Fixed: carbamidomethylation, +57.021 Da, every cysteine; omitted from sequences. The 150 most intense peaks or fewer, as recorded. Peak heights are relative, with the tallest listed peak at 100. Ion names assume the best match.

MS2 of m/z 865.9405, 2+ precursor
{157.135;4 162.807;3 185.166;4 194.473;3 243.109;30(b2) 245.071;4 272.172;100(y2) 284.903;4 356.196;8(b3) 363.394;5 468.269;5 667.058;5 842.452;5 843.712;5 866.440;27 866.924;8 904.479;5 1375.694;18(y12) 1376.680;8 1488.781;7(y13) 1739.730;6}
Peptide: NQIMDSTVVLDKDPR
Probability: 0.60
Other possibilities: something else (confidence 0.40)
Neutral mass: 1729.866 Da

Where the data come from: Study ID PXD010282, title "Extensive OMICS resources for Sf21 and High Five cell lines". The study's record names Spodoptera frugiperda and Trichoplusia ni. Recorded for this sample: strain: High Five; material: cells; extract: tryptic peptides, high pH reversed-phase prefractionated; method: MaxQuant Andromeda peak list, HCD FTMS. Digestion was done with trypsin. Multiply charged fragments may be listed at their singly charged m/z, since the data were charge-deconvoluted.